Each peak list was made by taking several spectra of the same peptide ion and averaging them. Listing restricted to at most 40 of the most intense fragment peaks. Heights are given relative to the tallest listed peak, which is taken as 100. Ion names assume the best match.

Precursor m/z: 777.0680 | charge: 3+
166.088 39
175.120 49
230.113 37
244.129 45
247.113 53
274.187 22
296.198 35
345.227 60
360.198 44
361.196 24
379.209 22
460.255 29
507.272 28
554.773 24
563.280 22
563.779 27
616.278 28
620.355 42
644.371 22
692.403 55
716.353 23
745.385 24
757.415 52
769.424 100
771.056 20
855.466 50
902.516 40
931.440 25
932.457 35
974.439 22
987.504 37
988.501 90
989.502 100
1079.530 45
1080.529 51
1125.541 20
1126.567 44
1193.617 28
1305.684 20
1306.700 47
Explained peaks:
mz,ion
175.12,y(1)
360.20,y(3)
507.27,y(4)
620.36,y(5)
757.42,y(6)
379.21,y(6)(2+)
616.28,b(5)
771.06,p-H2O(3+)
361.20,y(3) M+1
Top candidate: QSDREATIGVTDSLVHLFANR (0.90)
Modified residues: none; Chemical formula: C99H161N31O34; Calculated monoisotopic mass: 2328.1822 Da; Matched intensity: 20%; Backbone bonds with an ion: 6 of 20; Protein: 2-octaprenyl-6-methoxyphenol hydroxylase (ubiH, P25534); Location: 337-357; Organism: Escherichia coli; Order not shown by the fragments: Q1-E5, A6-V15, A19-N20

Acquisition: The biological material was derived from Escherichia coli. Which fragmentation method? HCD.